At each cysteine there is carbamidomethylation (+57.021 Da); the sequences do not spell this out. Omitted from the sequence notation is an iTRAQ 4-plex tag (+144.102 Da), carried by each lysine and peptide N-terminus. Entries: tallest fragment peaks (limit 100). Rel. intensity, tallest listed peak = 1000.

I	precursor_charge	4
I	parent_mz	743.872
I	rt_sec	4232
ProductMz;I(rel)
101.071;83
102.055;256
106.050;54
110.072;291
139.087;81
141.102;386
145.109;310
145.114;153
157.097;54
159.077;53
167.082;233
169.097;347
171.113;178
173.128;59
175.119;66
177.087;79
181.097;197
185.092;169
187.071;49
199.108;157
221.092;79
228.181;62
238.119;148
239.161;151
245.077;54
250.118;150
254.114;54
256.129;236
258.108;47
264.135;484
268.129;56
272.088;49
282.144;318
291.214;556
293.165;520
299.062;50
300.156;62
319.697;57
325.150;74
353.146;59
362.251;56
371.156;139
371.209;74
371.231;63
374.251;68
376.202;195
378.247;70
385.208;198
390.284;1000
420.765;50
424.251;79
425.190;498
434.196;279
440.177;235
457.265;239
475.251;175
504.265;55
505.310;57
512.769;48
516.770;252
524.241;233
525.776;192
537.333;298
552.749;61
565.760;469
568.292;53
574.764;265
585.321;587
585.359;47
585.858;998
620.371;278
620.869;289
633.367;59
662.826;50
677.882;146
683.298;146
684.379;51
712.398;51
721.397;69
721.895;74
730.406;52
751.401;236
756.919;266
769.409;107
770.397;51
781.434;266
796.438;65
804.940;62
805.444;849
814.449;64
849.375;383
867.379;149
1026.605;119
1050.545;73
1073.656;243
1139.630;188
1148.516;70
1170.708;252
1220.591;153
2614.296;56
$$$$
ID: RSS(ph)QPSPTTVPASDS(ph)PPAKQDVK (confidence 50%); or RSS(ph)QPSPT(ph)TVPASDSPPAKQDVK (confidence 20%); or RS(ph)SQPSPTTVPASDS(ph)PPAKQDVK (confidence 15%); or RS(ph)SQPSPT(ph)TVPASDSPPAKQDVK (confidence 5%)
The peaks do not settle the modification site.
From protein: MAP7 domain-containing protein 1 (Map7d1, A2AJI0); Organism: Mus musculus; Neutral mass: 2971.459 Da
Ion assignments under the best match: 101.071 Q immonium, 141.102 int. PA-CO, 145.109 cleaved tag, 157.097 int. PS-CO, 159.077 int. AS, 167.082 int. PS-H2O, 169.097 int. PA, 171.113 int. PT-CO, 181.097 int. PT-H2O, 185.092 int. PS, 199.108 int. PT, 238.119 int. PAS-H2O, 256.129 int. PAS, 264.135 int. PSP-H2O, 282.144 int. PSP, 291.214 y(1), 293.165 b(4)-H3PO4(2+), 300.156 int. PTT, 371.156 int. PASD, 385.208 b(6)-H3PO4(2+), 390.284 y(2), 425.190 b(6)-H2O(2+), 434.196 b(6)(2+), 457.265 b(3)-H3PO4, 505.310 y(3), 524.241 b(8)-H2O(2+), 537.333 y(7)(2+), 574.764 b(9)-H2O(2+), 585.321 b(4)-H3PO4, 585.858 y(8)(2+), 620.371 y(9)-H3PO4(2+), 620.869 y(9)-H3PO4(2+) 13C, 633.367 y(4), 677.882 y(10)-H3PO4(2+), 683.298 b(4), 684.379 int. PAKQD, 721.397 y(11)-H3PO4(2+), 721.895 y(11)-H3PO4(2+) 13C, 756.919 y(12)-H3PO4(2+), 769.409 b(6)-H3PO4, 781.434 int. PPAKQD, 805.444 y(13)-H3PO4(2+), 849.375 b(6)-H2O, 867.379 b(6), 1073.656 y(7), 1148.516 b(9)-H2O, 1170.708 y(8)

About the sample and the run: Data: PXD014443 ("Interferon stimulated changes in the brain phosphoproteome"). In terms of species, the sample is from Mus musculus. Sample conditions: material: primary astrocytes; extract: singly phosphorylated peptides; fraction: 2. Peptides were produced with trypsin as the protease. Acquisition instrument: Q Exactive.